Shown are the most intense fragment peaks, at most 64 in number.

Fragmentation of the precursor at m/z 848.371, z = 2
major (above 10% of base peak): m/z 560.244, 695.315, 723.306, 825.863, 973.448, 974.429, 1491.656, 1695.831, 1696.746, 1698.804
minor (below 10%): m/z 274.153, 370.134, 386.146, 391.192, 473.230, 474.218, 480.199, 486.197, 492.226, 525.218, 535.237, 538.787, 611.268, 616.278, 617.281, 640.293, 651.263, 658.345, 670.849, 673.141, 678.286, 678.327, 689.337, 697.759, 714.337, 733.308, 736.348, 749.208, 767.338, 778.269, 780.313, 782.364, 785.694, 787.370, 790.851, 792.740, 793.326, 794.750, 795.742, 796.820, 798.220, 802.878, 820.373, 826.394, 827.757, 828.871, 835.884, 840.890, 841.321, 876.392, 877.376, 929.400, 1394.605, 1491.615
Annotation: 274.15 a2+, 391.19 y3+, 560.24 b5+, 616.28 int PSGNYP, 695.32 a6+, 723.31 b6+, 820.37 b7+, 876.39 y7+, 973.45 y8+, 1394.61 y12+, 1491.66 y13+
Shortlist:
1. [Carbamidomethyl]-FPSGNYPPC[Carbamidomethyl]LDDTR, probability 0.40
Neutral mass: 1694.727 Da

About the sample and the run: The analysed material came from Mus musculus. Recorded for this sample: material: sperm; genotype: wild type; extract: urea lysate, trypsin digest. The digestion used trypsin. Acquired on timsTOF Pro.